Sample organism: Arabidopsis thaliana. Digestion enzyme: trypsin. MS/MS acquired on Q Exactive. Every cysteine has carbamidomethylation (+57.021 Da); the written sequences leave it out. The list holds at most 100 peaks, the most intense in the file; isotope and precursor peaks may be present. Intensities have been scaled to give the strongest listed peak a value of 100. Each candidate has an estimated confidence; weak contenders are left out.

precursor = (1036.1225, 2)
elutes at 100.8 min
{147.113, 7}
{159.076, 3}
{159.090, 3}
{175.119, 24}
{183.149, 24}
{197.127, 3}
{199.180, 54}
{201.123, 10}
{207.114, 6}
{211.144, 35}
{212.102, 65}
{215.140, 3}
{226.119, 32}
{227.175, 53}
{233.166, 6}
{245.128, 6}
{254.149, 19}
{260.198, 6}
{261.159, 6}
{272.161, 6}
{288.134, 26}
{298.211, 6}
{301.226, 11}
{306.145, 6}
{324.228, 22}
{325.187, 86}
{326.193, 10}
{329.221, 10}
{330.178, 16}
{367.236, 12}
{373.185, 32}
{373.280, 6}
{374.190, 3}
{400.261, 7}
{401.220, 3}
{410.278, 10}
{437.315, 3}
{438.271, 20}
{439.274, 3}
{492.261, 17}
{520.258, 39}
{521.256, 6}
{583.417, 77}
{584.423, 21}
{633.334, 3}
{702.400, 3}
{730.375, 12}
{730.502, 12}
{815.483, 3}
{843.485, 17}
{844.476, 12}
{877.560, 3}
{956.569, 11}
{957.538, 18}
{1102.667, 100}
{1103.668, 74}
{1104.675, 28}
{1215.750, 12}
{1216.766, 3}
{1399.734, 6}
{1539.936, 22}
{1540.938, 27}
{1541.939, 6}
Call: LLASFPNLLPQFFPLLLK - 0.99
Modified residues: none; Cleavages seen: 10 of 17
Fragment matches:
- y1, 147.11
- a2, 199.18
- b2, 227.18
- int(LAS-H2O), 254.15
- y2, 260.20
- int(LAS), 272.16
- int(ASF-H2O), 288.13
- b3, 298.21
- int(ASF), 306.15
- int(LLP), 324.23
- int(PNL), 325.19
- int(PNL) isotope, 326.19
- b4-H2O, 367.24
- int(PQF), 373.19
- y3, 373.28
- int(PQF) isotope, 374.19
- int(PLLL), 437.32
- int(PNLL), 438.27
- int(PNLL) isotope, 439.27
- int(PQFF), 520.26
- y5, 583.42
- y5 isotope, 584.42
- y7, 877.56
- y9, 1102.67
- y9 isotope, 1103.67
- y9 2nd isotope, 1104.68
- y10, 1215.75
- y13, 1539.94
- y13 isotope, 1540.94
- y13 2nd isotope, 1541.94